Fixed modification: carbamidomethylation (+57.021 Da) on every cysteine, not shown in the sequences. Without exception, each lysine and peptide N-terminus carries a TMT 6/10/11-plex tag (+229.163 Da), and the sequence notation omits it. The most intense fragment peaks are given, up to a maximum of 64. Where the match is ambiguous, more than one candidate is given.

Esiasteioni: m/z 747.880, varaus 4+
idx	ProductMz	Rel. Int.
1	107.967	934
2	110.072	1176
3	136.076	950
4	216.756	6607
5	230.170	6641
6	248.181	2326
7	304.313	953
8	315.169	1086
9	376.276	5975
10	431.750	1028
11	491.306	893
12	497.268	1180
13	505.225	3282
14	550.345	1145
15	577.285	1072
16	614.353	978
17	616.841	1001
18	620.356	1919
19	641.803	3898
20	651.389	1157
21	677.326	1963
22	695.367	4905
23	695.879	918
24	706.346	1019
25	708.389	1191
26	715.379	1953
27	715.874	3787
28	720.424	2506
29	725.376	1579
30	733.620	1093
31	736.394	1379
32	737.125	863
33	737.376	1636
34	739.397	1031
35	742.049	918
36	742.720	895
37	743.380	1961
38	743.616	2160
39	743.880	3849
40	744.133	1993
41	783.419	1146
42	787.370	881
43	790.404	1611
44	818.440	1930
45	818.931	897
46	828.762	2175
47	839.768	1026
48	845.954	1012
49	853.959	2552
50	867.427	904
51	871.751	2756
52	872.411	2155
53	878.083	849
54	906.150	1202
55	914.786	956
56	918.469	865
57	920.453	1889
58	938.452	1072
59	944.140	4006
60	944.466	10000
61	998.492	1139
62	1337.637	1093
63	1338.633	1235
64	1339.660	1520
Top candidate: CN[Deamidated]KMCEAGYSTSYKEDK [99%]
Elemental formula: C116[13C]16H210N26[15N]4O41S3
Calculated monoisotopic mass: 2987.4850 Da
Bond coverage: 11 of 16
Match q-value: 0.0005
Species: Rattus norvegicus
Stretches of unproven order: C1-N2, G8-Y9, S10-T11, S12-K14
Ion assignments:
m/z 230.170: tag ion
m/z 376.276: y1
m/z 641.803: b6^2
m/z 505.225: b2
m/z 871.751: b16^3
m/z 853.959: y11^2
m/z 828.762: y15^3
m/z 743.616: parent-NH3^4
m/z 872.411: b11-H2O^2
m/z 677.326: b7^2
m/z 743.380: parent-H2O^4
m/z 818.440: y10^2
m/z 620.356: y3
m/z 790.404: b14^3
m/z 708.389: y8^2
m/z 497.268: b4^2
m/z 998.492: y13^2
m/z 577.285: b5^2
m/z 431.750: b3^2
m/z 614.353: y6^2
m/z 136.076: immonium Y
m/z 491.306: y2
m/z 787.370: b9^2
m/z 918.469: y12^2

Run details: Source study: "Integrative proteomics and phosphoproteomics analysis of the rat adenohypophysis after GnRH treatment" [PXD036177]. Sample source (organism): Rattus norvegicus. Sample details: material: adenohypophysis; multiplexed conditions: negative control and GnRH (gonadorelin) treated. Proteins were digested with trypsin. Mass spectrometer Q Exactive HF, fragmentation HCD.